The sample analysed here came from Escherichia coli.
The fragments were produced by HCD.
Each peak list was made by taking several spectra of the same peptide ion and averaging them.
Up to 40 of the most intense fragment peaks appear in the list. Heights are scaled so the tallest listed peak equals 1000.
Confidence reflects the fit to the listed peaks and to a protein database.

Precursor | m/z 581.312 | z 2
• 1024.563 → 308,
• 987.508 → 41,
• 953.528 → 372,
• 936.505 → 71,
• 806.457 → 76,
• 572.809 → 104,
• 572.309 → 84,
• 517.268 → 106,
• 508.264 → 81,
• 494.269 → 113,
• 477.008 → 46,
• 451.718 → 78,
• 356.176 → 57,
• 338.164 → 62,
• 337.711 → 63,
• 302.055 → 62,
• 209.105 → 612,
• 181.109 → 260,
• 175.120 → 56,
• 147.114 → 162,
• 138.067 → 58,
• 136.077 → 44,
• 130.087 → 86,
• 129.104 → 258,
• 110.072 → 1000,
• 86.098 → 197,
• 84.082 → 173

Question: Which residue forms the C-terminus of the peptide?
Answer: K = lysine.

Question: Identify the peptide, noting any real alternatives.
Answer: HAFFRENLK (near certain)

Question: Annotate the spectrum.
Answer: 110.072 is imm. H, 209.105 is b2, 953.528 is y7, 1024.563 is y8, 181.109 is a2, 129.104 is y1-H2O, 86.098 is imm. L/I, 84.082 is imm. K-NH3, 147.114 is y1, 572.809 is prec-NH3^2, 130.087 is y1-NH3, 572.309 is prec-H2O^2, 508.264 is b8^2, 451.718 is b7^2, 806.457 is y6, 936.505 is y7-NH3, 338.164 is b3-H2O, 356.176 is b3

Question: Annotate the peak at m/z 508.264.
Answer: m/z 508.264 is b8^2: the first 8 residues (HAFFRENL), charge 2+.

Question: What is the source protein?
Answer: ATP-dependent RNA helicase HrpA (hrpA, P43329), residues 763 to 771.

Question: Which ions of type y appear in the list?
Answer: y1, y6, y7 and y8.